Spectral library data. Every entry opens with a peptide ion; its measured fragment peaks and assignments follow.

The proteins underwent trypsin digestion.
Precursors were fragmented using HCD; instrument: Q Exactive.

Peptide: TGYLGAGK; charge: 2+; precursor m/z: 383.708
-----
56.050=0.07
70.066=0.26
72.082=0.54
74.061=0.30 [a1]
84.045=0.17
84.081=0.98 [imm K-17]
86.097=1.00 [imm L/I]
96.818=0.09
101.071=0.28
102.056=0.10
110.072=0.10
120.081=0.49
129.066=0.12
129.102=0.67 [y1-18]
130.086=0.22 [y1-17]
131.082=0.09 [a2]
136.076=0.73 [imm Y]
143.118=0.11
147.113=0.42 [y1]
155.118=0.10
159.077=0.11 [b2]
173.128=0.13
175.119=0.15
177.102=0.08
200.139=0.12
201.123=0.13
204.135=0.07 [y2]
207.113=0.17
219.149=0.20
260.197=0.21
265.119=0.07
266.149=0.07
275.171=0.08 [y3]
332.193=0.16 [y4]
374.735=0.13
378.199=0.07
438.235=0.13
445.281=0.08 [y5]
463.243=0.12
637.391=0.13
-----
Estimated confidence: 99%

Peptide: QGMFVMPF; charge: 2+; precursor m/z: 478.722
-----
70.066=0.69 [imm P]
72.081=0.25 [imm V]
86.097=0.37
96.821=0.06
101.071=0.03 [a1]
104.053=0.22 [imm M]
120.081=0.51 [imm F]
136.076=0.07
159.112=0.13
166.086=0.05 [y1]
169.061=0.04 [b2-17]
175.120=0.03
187.107=0.05
201.123=0.04
217.133=0.04
221.128=0.04
224.103=0.03
247.143=0.04 [int(FV)]
263.138=1.00 [y2]
284.160=0.03
300.100=0.10 [b3-17]
301.116=0.03
317.127=0.07 [b3]
336.137=0.06 [int(GMF)]
392.164=0.03
394.178=0.12 [y3]
410.173=0.05
412.255=0.10
419.174=0.09
420.221=0.06
435.205=0.03 [int(GMFV)]
447.169=0.14 [b4-17]
464.197=0.03 [b4]
502.213=0.04
518.240=0.06
535.247=0.08
545.252=0.03 [b5-18]
546.238=0.06 [b5-17]
606.280=0.06
734.343=0.08
-----
Estimated confidence: 99%